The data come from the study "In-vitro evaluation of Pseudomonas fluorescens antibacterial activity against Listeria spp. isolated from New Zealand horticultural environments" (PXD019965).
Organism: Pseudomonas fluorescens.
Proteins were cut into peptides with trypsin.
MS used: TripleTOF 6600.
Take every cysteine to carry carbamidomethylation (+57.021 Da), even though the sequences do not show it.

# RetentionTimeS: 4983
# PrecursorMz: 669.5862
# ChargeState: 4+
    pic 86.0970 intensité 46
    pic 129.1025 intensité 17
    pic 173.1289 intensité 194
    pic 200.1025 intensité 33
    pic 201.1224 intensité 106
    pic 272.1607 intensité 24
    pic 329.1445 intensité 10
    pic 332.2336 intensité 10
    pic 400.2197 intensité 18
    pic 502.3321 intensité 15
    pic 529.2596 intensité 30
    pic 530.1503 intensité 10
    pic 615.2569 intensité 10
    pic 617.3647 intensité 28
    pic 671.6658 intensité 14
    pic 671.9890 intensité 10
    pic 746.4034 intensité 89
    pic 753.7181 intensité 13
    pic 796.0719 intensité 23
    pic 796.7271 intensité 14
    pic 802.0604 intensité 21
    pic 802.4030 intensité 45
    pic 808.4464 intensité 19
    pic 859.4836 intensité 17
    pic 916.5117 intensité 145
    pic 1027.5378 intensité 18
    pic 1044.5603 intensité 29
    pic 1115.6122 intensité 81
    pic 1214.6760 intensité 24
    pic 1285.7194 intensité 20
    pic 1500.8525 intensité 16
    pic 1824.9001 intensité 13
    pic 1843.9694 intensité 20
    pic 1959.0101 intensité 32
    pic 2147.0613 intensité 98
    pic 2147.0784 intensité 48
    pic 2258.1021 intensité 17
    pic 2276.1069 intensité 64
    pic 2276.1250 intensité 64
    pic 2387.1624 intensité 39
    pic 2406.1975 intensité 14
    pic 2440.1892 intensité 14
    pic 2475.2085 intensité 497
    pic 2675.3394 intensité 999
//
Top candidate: SLAQEGMDDLDSKAVAQGIEDAVGKK (99%)
Monoisotopic mass: 2674.3120 Da
Share of listed intensity explained: 90%
Measured neutral mass: 2674.316 Da
Annotation: 2675.3394 is precursor, 2475.2085 is y(24), 173.1289 is a(2), 916.5117 is y(9), 201.1224 is b(2), 2147.0613 is y(21), 746.4034 is y(7), 1115.6122 is y(11), 2276.1069 is y(22), 86.0970 is imm L/I, 2387.1624 is y(23)-17, 200.1025 is int. AQ, 1959.0101 is y(19), 529.2596 is b(5), 1044.5603 is y(10), 617.3647 is y(6), 1214.6760 is y(12), 272.1607 is b(3), 802.0604 is y(23)^3, 1285.7194 is y(13), 1843.9694 is y(18), 808.4464 is y(16)^2, 400.2197 is b(4), 1027.5378 is y(10)-17, 859.4836 is y(8), 2258.1021 is y(22)-18, 129.1025 is y(1)-18, 1500.8525 is y(15), 502.3321 is y(5), 329.1445 is int. AQE, 332.2336 is y(3)